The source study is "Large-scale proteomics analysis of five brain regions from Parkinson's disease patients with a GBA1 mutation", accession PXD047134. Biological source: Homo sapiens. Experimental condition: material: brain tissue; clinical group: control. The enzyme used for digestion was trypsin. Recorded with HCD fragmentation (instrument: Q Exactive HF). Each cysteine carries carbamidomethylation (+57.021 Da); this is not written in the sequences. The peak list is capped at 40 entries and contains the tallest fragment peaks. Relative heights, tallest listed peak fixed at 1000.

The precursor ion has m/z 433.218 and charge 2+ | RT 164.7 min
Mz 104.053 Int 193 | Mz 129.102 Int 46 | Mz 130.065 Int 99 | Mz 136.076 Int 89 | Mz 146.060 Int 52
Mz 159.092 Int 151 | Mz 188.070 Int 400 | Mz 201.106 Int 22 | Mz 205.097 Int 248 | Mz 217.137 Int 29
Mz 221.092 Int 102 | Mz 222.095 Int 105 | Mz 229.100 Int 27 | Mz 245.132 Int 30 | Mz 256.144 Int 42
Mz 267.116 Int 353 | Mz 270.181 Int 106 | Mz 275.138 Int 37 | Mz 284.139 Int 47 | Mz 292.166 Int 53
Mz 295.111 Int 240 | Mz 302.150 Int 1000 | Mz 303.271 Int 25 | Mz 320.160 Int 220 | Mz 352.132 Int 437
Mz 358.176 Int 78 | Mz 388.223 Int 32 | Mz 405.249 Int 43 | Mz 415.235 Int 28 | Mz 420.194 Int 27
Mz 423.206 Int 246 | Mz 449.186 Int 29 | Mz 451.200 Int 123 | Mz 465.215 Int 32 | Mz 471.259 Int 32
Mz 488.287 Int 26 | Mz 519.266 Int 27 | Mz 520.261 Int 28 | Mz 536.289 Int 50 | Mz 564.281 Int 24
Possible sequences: {"MYGVLPW": "strong, 95%"}
Monoisotopic mass: 864.4204 Da
Backbone bonds with an ion: 5 of 6
Source protein: Myelin proteolipid protein (PLP1, P60201)
Protein positions: 206-212
Measured neutral mass: 864.421 Da
Peptide ends: one end was not made by the enzyme
Residues the ladder does not order: M1-Y2
Fragment ions: imm(M) 104.053 | imm(Y) 136.076 | imm(W) 159.092 | y1 205.097 | internal YG 221.092 | a2 267.116 | internal GVL 270.181 | y2-H2O 284.139 | b2 295.111 | y2 302.150 | internal YGV 320.160 | b3 352.132 | y3 415.235 | a4 423.206 | b4 451.200 | a5 536.289 | b5 564.281